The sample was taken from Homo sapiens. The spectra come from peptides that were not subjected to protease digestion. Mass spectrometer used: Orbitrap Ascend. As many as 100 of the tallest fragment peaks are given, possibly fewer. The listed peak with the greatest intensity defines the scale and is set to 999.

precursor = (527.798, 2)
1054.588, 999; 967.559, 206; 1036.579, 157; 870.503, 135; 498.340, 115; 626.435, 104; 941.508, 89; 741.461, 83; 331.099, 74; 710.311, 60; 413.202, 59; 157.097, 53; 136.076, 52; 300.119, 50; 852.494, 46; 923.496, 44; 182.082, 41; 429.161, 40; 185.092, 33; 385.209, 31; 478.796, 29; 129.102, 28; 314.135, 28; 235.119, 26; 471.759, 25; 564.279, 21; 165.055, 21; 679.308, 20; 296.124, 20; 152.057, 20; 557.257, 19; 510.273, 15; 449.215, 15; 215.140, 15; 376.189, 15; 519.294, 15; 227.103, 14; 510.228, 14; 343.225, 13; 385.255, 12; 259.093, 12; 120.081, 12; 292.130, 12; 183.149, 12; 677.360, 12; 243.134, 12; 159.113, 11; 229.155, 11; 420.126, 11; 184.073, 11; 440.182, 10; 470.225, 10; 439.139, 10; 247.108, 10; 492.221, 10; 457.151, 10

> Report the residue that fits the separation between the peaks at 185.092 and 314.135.
Observed 129.043, residue mass 129.043, matched to glutamate (E).

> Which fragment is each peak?
- 498.340: y4
- 626.435: y5 +K
- 741.461: y6 +D
- 870.503: y7 +E
- 967.559: y8 +P
- 185.092: b2 +SP
- 314.135: b3 +E
- 429.161: b4 +D
- 557.257: b5 +K
- 923.496: b8 +PIR
- 852.494: y7-H2O
- 296.124: b3-H2O
- 157.097: a2
- 1054.588: prec
- 470.225: int(PEDK)

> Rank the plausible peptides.
SPEDKPIRL
Match probability: 99%

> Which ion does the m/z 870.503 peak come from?
Peak at m/z 870.503, assigned y7: the last 7 residues (EDKPIRL), charge 1+.

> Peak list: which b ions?
b2, b3, b4, b5 and b8.

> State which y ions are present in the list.
y4, y5, y6, y7 and y8.